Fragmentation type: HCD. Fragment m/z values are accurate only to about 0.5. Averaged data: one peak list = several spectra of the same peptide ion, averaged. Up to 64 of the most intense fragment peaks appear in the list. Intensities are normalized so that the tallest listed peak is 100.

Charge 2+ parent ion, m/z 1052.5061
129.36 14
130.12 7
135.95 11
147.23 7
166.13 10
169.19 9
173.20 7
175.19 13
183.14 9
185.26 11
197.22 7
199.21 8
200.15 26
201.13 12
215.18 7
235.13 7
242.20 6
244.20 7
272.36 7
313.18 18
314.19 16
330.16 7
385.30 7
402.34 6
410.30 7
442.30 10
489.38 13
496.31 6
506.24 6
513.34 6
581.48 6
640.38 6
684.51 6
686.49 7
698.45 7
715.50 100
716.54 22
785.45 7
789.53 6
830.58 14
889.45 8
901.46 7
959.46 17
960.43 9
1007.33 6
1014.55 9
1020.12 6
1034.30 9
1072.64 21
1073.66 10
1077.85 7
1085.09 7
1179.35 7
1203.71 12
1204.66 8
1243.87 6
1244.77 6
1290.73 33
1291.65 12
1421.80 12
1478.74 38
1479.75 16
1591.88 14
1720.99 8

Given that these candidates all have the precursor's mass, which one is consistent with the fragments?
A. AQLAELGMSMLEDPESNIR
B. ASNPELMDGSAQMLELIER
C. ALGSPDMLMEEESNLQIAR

AQLAELGMSMLEDPESNIR, listed as A. Matched b and y ions stand at 17 for A, 2 for B and 6 for C.

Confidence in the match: 0.99
What each peak is: y1 175.19; b2-NH3 183.14; b2 200.15; b3 313.18; y3-NH3 385.30; y3 402.34; y4 489.38; b5-NH3 496.31; b5 513.34; y6-NH3 698.45; y6 715.50; y6 isotope 716.54; y7 830.58; b9 901.46; y8 959.46; y8 isotope 960.43; b10-H2O 1014.55; y9 1072.64; y9 isotope 1073.66; y10 1203.71; y10 isotope 1204.66; y11 1290.73; y11 isotope 1291.65; y12 1421.80; y13 1478.74; y13 isotope 1479.75; y14 1591.88; y15 1720.99